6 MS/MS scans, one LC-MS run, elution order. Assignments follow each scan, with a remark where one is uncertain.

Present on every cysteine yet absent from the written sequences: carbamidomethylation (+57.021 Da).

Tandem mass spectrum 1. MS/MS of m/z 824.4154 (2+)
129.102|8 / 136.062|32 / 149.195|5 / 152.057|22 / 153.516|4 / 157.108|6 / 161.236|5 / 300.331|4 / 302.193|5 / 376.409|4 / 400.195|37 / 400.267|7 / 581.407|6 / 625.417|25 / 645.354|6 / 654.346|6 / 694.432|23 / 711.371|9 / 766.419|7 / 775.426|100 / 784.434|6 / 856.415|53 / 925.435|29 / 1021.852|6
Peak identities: y3 (400.267) | y5 (625.417) | b4 (400.195) | b8 (856.415) | y1-H2O (129.102) | y6-H3PO4 (694.432) | b9-H3PO4 (925.435) | precursor-H3PO4²⁺ (775.426)
Leading candidate: RAGDVLEDS[+79.9663]PKRPK [fairly confident, 90%]
Modified residues: phosphorylation on S9
Theoretical neutral mass: 1646.8141 Da
Error: +1.3 ppm
Observed mass: 1646.816 Da
Residues whose order the peaks leave open: R1-D4, V5-D8, P10-K11, R12-K14

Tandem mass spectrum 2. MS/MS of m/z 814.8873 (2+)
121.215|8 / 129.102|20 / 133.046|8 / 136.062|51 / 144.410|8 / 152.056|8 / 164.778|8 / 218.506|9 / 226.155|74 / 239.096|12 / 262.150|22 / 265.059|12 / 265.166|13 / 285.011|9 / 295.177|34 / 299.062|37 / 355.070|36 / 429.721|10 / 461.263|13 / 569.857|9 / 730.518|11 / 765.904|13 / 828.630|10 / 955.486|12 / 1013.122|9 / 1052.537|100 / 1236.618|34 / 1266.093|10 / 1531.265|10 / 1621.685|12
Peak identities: y2 (262.150) | y8²⁺ (429.721) | y9 (955.486) | y10 (1052.537) | y12 (1236.618) | b2 (226.155) | b3-H3PO4 (295.177) | precursor-H3PO4²⁺ (765.904) | internal PS[+79.9663] (265.059)
Leading candidate: KPS[+79.9663]PSPPPPTATESR [fairly confident, 90%]
Modified residues: phosphorylation on S3
Theoretical neutral mass: 1627.7607 Da
Error: -0.4 ppm
Observed mass: 1627.760 Da
Residues whose order the peaks leave open: K1-P2, P4-S5, P8-E13, S14-R15

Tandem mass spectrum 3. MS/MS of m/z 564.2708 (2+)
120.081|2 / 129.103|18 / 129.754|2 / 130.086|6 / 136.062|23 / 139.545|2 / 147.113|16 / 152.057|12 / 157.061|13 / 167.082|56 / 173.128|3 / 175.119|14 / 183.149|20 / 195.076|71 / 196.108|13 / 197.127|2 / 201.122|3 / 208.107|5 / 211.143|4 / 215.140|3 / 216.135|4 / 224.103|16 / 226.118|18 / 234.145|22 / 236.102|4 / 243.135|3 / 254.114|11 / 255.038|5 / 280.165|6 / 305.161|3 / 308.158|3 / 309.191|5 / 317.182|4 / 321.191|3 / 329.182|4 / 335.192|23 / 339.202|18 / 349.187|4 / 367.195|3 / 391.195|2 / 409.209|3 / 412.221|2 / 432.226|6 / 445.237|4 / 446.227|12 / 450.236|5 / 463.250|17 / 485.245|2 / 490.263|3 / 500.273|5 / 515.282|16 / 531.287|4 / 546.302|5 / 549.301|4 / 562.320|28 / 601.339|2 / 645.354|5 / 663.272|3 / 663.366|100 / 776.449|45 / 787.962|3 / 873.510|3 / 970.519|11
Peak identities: y1 (147.113) | y2 (234.145) | y3 (335.192) | y4 (463.250) | y5 (562.320) | y6 (663.366) | y7 (776.449) | y8 (873.510) | b2 (255.038) | y1-H2O (129.103) | y1-NH3 (130.086) | y2-H2O (216.135) | y3-H2O (317.182) | y4-H2O (445.237) | y4-NH3 (446.227) | y6-H2O (645.354) | b2-H3PO4 (157.061) | b3-H3PO4 (254.114) | b4-H3PO4 (367.195) | precursor-H3PO4²⁺ (515.282) | internal TV-CO (173.128) | internal PI-CO (183.149) | internal IT-H2O (197.127) | internal TV (201.122) | internal PI (211.143) | internal IT (215.140) | internal TVQ (329.182)
Leading candidate: SS[+79.9663]PITVQTSK [fairly confident, 90%]; S[+79.9663]SPITVQTSK [doubtful, 5%]
The doubt is over which residue is modified.
Modified residues: phosphorylation on S2
Theoretical neutral mass: 1126.5271 Da
Error: -0.1 ppm
Observed mass: 1126.527 Da
Residues whose order the peaks leave open: S1-S2

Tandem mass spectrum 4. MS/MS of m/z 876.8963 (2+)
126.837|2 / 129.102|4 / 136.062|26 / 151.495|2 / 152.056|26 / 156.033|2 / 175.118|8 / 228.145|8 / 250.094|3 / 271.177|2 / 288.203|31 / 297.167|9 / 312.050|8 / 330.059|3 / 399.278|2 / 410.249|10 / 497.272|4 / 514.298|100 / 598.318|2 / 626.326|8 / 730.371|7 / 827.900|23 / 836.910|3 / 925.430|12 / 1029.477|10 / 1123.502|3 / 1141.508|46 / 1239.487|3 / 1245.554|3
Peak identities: y1 (175.118) | y2 (288.203) | y4 (514.298) | y6 (730.371) | y9 (1029.477) | y11 (1245.554) | b2 (228.145) | b11 (1239.487) | y2-NH3 (271.177) | y4-NH3 (497.272) | b3-H3PO4 (297.167) | b4-H3PO4 (410.249) | b6-H3PO4 (626.326) | b9-H3PO4 (925.430) | b11-H3PO4 (1141.508) | precursor-H3PO4²⁺ (827.900)
Leading candidate: RAS[+79.9663]ISEPSDTDPELR [confident, 98%]
Modified residues: phosphorylation on S3
Theoretical neutral mass: 1751.7727 Da
Error: +3.0 ppm
Observed mass: 1751.778 Da
Residues whose order the peaks leave open: R1-A2, S3-I4, S5-E6, P7-D9, T10-D11, P12-E13

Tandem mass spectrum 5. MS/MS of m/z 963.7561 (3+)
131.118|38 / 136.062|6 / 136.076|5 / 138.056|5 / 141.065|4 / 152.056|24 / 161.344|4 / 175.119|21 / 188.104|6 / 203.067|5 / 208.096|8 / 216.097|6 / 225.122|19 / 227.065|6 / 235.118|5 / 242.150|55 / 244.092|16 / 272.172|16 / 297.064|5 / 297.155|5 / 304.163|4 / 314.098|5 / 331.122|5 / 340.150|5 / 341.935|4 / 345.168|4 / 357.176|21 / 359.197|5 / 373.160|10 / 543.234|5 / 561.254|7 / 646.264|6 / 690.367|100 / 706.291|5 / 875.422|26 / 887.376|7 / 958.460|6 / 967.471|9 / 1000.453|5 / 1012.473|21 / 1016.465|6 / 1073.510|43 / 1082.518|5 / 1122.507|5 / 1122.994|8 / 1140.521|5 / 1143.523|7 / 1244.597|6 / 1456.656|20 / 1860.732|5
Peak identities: y1 (175.119) | y2 (272.172) | y6 (690.367) | y18²⁺ (1016.465) | y20²⁺ (1122.507) | b2 (242.150) | b3 (357.176) | b6 (646.264) | y18-H3PO4²⁺ (967.471) | y20-H3PO4²⁺ (1073.510) | b2-NH3 (225.122) | b3-NH3 (340.150) | internal DS (203.067) | internal QD-CO (216.097) | internal PH (235.118) | internal QD (244.092) | internal QDS (331.122)
Leading candidate: LQDSSDPDTGSEEEVSSRLS[+79.9663]PPHSPR [tentative, 55%]; LQDSSDPDTGSEEEVSS[+79.9663]RLSPPHSPR [doubtful, 10%]; LQDSSDPDTGSEEEVS[+79.9663]SRLSPPHSPR [doubtful, 10%]; LQDSSDPDTGS[+79.9663]EEEVSSRLSPPHSPR [doubtful, 5%]
The doubt is over which residue is modified.
Observed mass: 2888.246 Da

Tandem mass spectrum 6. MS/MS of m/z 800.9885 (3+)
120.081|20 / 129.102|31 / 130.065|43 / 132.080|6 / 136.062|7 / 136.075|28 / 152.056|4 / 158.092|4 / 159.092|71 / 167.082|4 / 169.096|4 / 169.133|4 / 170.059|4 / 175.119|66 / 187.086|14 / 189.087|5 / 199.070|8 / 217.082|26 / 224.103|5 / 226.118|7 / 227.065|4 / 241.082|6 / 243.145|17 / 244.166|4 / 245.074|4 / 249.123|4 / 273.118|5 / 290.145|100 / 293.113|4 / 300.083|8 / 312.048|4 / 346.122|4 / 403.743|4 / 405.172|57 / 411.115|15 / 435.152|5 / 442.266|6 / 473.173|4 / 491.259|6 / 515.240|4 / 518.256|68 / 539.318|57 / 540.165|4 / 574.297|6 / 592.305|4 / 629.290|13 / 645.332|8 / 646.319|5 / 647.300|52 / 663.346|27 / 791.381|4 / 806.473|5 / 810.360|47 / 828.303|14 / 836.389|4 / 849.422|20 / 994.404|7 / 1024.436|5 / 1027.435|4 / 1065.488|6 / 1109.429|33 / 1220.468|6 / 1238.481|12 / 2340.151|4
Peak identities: y1 (175.119) | y2 (290.145) | y3 (405.172) | y4 (518.256) | y5 (647.300) | y6 (810.360) | b2 (243.145) | b4 (491.259) | b5 (592.305) | b6 (663.346) | b7 (849.422) | b9 (1065.488) | y1-NH3 (158.092) | y2-NH3 (273.118) | y5-H2O (629.290) | y8-H3PO4 (994.404) | y9-H3PO4 (1109.429) | y10-H3PO4 (1238.481) | b2-NH3 (226.118) | b5-H2O (574.297) | b6-H2O (645.332) | b6-NH3 (646.319) | internal SE-CO (189.087) | internal SE-H2O (199.070) | internal SE (217.082) | internal ED-H2O (227.065) | internal ED (245.074) | internal TF (249.123) | internal YE (293.113) | internal SEE (346.122) | imm. F (120.081) | imm. Y (136.075) | imm. W (159.092)
Leading candidate: KNTFTAWSEEDS[+79.9663]DYEIDDR [confident, 99%]
Modified residues: phosphorylation on S12
Theoretical neutral mass: 2399.9431 Da
Error: +0.2 ppm
Observed mass: 2399.944 Da
Residues whose order the peaks leave open: K1-N2, T3-F4, S8-E9, E10-D13

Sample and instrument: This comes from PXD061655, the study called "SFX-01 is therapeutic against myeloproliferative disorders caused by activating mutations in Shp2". Source species: Mus musculus. Sample conditions: material: CD11b+ myeloid bone marrow cells; genotype: Ptpn11 D61G heterozygous; time: 2 h; medium: serum-free medium; extract: TiO2-enriched phosphopeptides. The proteins had been digested by trypsin. The measurements were made on Q Exactive.